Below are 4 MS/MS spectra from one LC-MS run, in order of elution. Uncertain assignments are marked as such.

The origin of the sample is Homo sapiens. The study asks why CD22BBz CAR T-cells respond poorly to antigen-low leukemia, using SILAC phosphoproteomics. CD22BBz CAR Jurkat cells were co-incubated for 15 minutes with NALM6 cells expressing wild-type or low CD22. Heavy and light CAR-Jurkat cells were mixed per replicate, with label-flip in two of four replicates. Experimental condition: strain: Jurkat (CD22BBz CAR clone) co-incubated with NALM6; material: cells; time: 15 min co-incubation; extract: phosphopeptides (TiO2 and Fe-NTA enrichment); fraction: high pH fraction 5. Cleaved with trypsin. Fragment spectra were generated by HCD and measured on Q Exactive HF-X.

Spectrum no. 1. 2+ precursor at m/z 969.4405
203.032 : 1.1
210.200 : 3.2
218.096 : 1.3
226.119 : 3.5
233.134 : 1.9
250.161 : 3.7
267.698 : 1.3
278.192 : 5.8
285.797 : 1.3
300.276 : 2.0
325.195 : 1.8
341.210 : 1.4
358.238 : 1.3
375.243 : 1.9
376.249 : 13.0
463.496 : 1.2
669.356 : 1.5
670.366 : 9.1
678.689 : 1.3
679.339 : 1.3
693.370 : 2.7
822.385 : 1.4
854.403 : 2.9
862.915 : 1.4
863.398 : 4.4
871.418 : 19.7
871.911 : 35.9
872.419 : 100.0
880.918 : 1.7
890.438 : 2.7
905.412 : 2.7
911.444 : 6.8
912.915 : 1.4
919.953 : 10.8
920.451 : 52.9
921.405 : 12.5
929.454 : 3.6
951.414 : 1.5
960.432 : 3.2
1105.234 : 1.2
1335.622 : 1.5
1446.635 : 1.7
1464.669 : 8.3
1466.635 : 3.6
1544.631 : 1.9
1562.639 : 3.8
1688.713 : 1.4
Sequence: SR[+6.0201]PTSEGS[+79.9663]DIESTEPQK[+4.0251]
Certainty: 50%
Next best: SR[+6.0201]PTS[+79.9663]EGSDIESTEPQK[+4.0251] (confidence 20%); SR[+6.0201]PT[+79.9663]SEGSDIESTEPQK[+4.0251] (confidence 10%); anything else (confidence 20%)
Same sequence; the site is what is uncertain.
Annotation, assuming the first:
203.032 : 1.1 (?)
210.200 : 3.2 (?)
218.096 : 1.3 (?)
226.119 : 3.5 (?)
233.134 : 1.9 (b2-NH3)
250.161 : 3.7 (b2)
267.698 : 1.3 (?)
278.192 : 5.8 (?)
285.797 : 1.3 (?)
300.276 : 2.0 (?)
325.195 : 1.8 (?)
341.210 : 1.4 (?)
358.238 : 1.3 (y3-H2O)
375.243 : 1.9 (?)
376.249 : 13.0 (y3)
463.496 : 1.2 (?)
669.356 : 1.5 (?)
670.366 : 9.1 (?)
678.689 : 1.3 (?)
679.339 : 1.3 (?)
693.370 : 2.7 (y6)
822.385 : 1.4 (?)
854.403 : 2.9 (?)
862.915 : 1.4 (?)
863.398 : 4.4 (?)
871.418 : 19.7 (?)
871.911 : 35.9 (?)
872.419 : 100.0 (?)
880.918 : 1.7 (?)
890.438 : 2.7 (?)
905.412 : 2.7 (b9-H3PO4)
911.444 : 6.8 (?)
912.915 : 1.4 (?)
919.953 : 10.8 (?)
920.451 : 52.9 (p-H3PO4++)
921.405 : 12.5 (?)
929.454 : 3.6 (?)
951.414 : 1.5 (?)
960.432 : 3.2 (p-H2O++)
1105.234 : 1.2 (?)
1335.622 : 1.5 (b13-H3PO4)
1446.635 : 1.7 (?)
1464.669 : 8.3 (b14-H3PO4)
1466.635 : 3.6 (?)
1544.631 : 1.9 (b14-H2O)
1562.639 : 3.8 (b14)
1688.713 : 1.4 (y15)

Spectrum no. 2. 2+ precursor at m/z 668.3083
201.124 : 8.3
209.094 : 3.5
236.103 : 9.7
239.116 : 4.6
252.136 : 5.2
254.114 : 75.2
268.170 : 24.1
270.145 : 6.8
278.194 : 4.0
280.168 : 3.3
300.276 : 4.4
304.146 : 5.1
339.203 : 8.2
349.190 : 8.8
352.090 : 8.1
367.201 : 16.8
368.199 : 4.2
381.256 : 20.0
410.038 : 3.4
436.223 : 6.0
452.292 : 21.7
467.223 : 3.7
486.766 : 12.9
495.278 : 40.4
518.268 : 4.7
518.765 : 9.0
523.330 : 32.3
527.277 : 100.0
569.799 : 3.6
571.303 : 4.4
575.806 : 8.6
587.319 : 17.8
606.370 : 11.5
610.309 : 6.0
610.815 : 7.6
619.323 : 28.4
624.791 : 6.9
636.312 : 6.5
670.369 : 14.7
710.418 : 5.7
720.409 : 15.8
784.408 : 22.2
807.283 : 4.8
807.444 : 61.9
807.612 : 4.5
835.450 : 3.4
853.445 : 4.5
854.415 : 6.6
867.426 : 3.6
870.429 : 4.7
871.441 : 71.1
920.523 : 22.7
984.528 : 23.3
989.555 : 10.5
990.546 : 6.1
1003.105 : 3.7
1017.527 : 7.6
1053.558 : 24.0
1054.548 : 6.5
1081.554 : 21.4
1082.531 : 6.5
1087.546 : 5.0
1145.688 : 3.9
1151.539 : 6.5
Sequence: SPS[+79.9663]ISNM[+15.9949]AALSR[+6.0201]
Certainty: 99%
Next best: -
Elemental formula: C44[13C]6H89N16O22PS
Annotation:
201.124 : 8.3 (int IS)
209.094 : 3.5 (?)
236.103 : 9.7 (?)
239.116 : 4.6 (?)
252.136 : 5.2 (?)
254.114 : 75.2 (b3-H3PO4)
268.170 : 24.1 (y2)
270.145 : 6.8 (?)
278.194 : 4.0 (?)
280.168 : 3.3 (?)
300.276 : 4.4 (?)
304.146 : 5.1 (?)
339.203 : 8.2 (?)
349.190 : 8.8 (?)
352.090 : 8.1 (b3)
367.201 : 16.8 (b4-H3PO4)
368.199 : 4.2 (?)
381.256 : 20.0 (y3)
410.038 : 3.4 (?)
436.223 : 6.0 (y8++)
452.292 : 21.7 (y4)
467.223 : 3.7 (?)
486.766 : 12.9 (?)
495.278 : 40.4 (?)
518.268 : 4.7 (?)
518.765 : 9.0 (?)
523.330 : 32.3 (y5)
527.277 : 100.0 (y10-H3PO4++)
569.799 : 3.6 (?)
571.303 : 4.4 (?)
575.806 : 8.6 (y11-H3PO4++)
587.319 : 17.8 (?)
606.370 : 11.5 (y6-CH4SO)
610.309 : 6.0 (?)
610.815 : 7.6 (?)
619.323 : 28.4 (p-H3PO4++)
624.791 : 6.9 (y11++)
636.312 : 6.5 (p-CH4SO++)
670.369 : 14.7 (y6)
710.418 : 5.7 (?)
720.409 : 15.8 (y7-CH4SO)
784.408 : 22.2 (y7)
807.283 : 4.8 (?)
807.444 : 61.9 (y8-CH4SO)
807.612 : 4.5 (?)
835.450 : 3.4 (?)
853.445 : 4.5 (?)
854.415 : 6.6 (y8-NH3)
867.426 : 3.6 (?)
870.429 : 4.7 (?)
871.441 : 71.1 (y8)
920.523 : 22.7 (y9-CH4SO)
984.528 : 23.3 (y9)
989.555 : 10.5 (?)
990.546 : 6.1 (?)
1003.105 : 3.7 (?)
1017.527 : 7.6 (?)
1053.558 : 24.0 (y10-H3PO4)
1054.548 : 6.5 (?)
1081.554 : 21.4 (?)
1082.531 : 6.5 (?)
1087.546 : 5.0 (?)
1145.688 : 3.9 (?)
1151.539 : 6.5 (y10)

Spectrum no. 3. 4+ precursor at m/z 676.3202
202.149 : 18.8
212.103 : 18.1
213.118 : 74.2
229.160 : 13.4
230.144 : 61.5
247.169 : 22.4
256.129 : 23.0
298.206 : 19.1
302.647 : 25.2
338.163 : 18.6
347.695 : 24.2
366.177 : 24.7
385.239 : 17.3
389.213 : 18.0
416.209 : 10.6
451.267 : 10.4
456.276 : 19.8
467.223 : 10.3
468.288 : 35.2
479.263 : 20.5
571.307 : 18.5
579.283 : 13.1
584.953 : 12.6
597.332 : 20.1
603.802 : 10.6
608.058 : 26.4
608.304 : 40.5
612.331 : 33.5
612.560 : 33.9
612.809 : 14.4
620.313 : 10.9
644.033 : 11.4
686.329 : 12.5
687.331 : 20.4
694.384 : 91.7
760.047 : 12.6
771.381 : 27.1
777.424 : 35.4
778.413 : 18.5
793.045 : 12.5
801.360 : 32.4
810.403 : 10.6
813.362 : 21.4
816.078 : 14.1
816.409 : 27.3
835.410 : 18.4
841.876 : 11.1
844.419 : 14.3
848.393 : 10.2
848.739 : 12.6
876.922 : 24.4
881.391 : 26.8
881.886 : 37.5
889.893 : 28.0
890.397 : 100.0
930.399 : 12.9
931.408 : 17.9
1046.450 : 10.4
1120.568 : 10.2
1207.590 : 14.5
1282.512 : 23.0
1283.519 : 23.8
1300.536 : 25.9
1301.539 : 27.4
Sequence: SAPASPNHAGVLSAHSSGAQT[+79.9663]PESLSR[+6.0201]
Certainty: 85%
Next best: anything else (confidence 15%)
Elemental formula: C102[13C]6H175N36O43P
Annotation:
202.149 : 18.8 (?)
212.103 : 18.1 (?)
213.118 : 74.2 (?)
229.160 : 13.4 (?)
230.144 : 61.5 (?)
247.169 : 22.4 (?)
256.129 : 23.0 (b3)
298.206 : 19.1 (?)
302.647 : 25.2 (?)
338.163 : 18.6 (?)
347.695 : 24.2 (y6++)
366.177 : 24.7 (?)
385.239 : 17.3 (?)
389.213 : 18.0 (y7-H3PO4++)
416.209 : 10.6 (?)
451.267 : 10.4 (y4-NH3)
456.276 : 19.8 (?)
467.223 : 10.3 (int PASPN)
468.288 : 35.2 (y4)
479.263 : 20.5 (?)
571.307 : 18.5 (?)
579.283 : 13.1 (?)
584.953 : 12.6 (?)
597.332 : 20.1 (y5)
603.802 : 10.6 (?)
608.058 : 26.4 (?)
608.304 : 40.5 (?)
612.331 : 33.5 (?)
612.560 : 33.9 (?)
612.809 : 14.4 (?)
620.313 : 10.9 (?)
644.033 : 11.4 (?)
686.329 : 12.5 (?)
687.331 : 20.4 (?)
694.384 : 91.7 (y6)
760.047 : 12.6 (?)
771.381 : 27.1 (?)
777.424 : 35.4 (y7-H3PO4)
778.413 : 18.5 (?)
793.045 : 12.5 (?)
801.360 : 32.4 (?)
810.403 : 10.6 (?)
813.362 : 21.4 (?)
816.078 : 14.1 (?)
816.409 : 27.3 (?)
835.410 : 18.4 (?)
841.876 : 11.1 (?)
844.419 : 14.3 (?)
848.393 : 10.2 (y16-H2O++)
848.739 : 12.6 (y25+++)
876.922 : 24.4 (?)
881.391 : 26.8 (?)
881.886 : 37.5 (?)
889.893 : 28.0 (?)
890.397 : 100.0 (?)
930.399 : 12.9 (?)
931.408 : 17.9 (?)
1046.450 : 10.4 (?)
1120.568 : 10.2 (y11-H3PO4)
1207.590 : 14.5 (y12-H3PO4)
1282.512 : 23.0 (?)
1283.519 : 23.8 (?)
1300.536 : 25.9 (?)
1301.539 : 27.4 (?)

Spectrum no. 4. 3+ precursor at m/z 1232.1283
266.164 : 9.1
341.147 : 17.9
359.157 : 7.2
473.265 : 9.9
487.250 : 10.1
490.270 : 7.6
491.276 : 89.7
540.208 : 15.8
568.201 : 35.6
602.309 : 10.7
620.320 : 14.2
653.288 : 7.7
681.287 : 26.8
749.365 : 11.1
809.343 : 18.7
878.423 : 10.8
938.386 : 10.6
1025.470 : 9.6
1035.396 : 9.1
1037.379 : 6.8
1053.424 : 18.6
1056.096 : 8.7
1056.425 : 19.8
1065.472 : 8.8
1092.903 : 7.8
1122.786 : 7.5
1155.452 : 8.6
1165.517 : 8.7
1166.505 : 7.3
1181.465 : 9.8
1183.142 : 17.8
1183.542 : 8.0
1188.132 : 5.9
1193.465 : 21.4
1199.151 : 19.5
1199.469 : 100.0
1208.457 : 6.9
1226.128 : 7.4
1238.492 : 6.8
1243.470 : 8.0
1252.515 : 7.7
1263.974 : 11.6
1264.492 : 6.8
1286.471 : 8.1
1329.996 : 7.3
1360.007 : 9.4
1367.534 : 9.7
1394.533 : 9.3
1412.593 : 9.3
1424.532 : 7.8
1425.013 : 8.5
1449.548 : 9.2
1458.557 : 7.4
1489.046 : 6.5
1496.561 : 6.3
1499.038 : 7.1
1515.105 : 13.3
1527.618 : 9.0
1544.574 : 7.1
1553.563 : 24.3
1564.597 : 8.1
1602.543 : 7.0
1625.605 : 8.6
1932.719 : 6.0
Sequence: DDEAHLQEDQGEEEC[+57.0215]FHDC[+57.0215]S[+79.9663]ASFEEEPGADK[+4.0251]
Certainty: 85%
Next best: DDEAHLQEDQGEEEC[+57.0215]FHDC[+57.0215]SAS[+79.9663]FEEEPGADK[+4.0251] (confidence 15%)
Same sequence; the site is what is uncertain.
Elemental formula: C146H205[2H]4N40O67PS2
Annotation, assuming the first:
266.164 : 9.1 (y2)
341.147 : 17.9 (b6++)
359.157 : 7.2 (?)
473.265 : 9.9 (y5-H2O)
487.250 : 10.1 (?)
490.270 : 7.6 (?)
491.276 : 89.7 (y5)
540.208 : 15.8 (a5)
568.201 : 35.6 (b5)
602.309 : 10.7 (y6-H2O)
620.320 : 14.2 (y6)
653.288 : 7.7 (a6)
681.287 : 26.8 (b6)
749.365 : 11.1 (y7)
809.343 : 18.7 (b7)
878.423 : 10.8 (?)
938.386 : 10.6 (b8)
1025.470 : 9.6 (y9)
1035.396 : 9.1 (b17++)
1037.379 : 6.8 (?)
1053.424 : 18.6 (b9)
1056.096 : 8.7 (?)
1056.425 : 19.8 (?)
1065.472 : 8.8 (?)
1092.903 : 7.8 (b18++)
1122.786 : 7.5 (?)
1155.452 : 8.6 (?)
1165.517 : 8.7 (y11-H2O)
1166.505 : 7.3 (y11-NH3)
1181.465 : 9.8 (b10)
1183.142 : 17.8 (?)
1183.542 : 8.0 (y11)
1188.132 : 5.9 (?)
1193.465 : 21.4 (?)
1199.151 : 19.5 (?)
1199.469 : 100.0 (p-H3PO4+++)
1208.457 : 6.9 (y21-H3PO4++)
1226.128 : 7.4 (p-H2O+++)
1238.492 : 6.8 (b11)
1243.470 : 8.0 (?)
1252.515 : 7.7 (?)
1263.974 : 11.6 (?)
1264.492 : 6.8 (?)
1286.471 : 8.1 (b22-H3PO4++)
1329.996 : 7.3 (y23-H3PO4++)
1360.007 : 9.4 (b23-H3PO4++)
1367.534 : 9.7 (b12)
1394.533 : 9.3 (y24-H3PO4++)
1412.593 : 9.3 (y13-H3PO4)
1424.532 : 7.8 (b24-H3PO4++)
1425.013 : 8.5 (?)
1449.548 : 9.2 (?)
1458.557 : 7.4 (y25-H3PO4++)
1489.046 : 6.5 (b25-H3PO4++)
1496.561 : 6.3 (b13)
1499.038 : 7.1 (y25-NH3++)
1515.105 : 13.3 (y26-H3PO4++)
1527.618 : 9.0 (y14-H3PO4)
1544.574 : 7.1 (?)
1553.563 : 24.3 (b26-H3PO4++)
1564.597 : 8.1 (?)
1602.543 : 7.0 (b26++)
1625.605 : 8.6 (b14)
1932.719 : 6.0 (b16)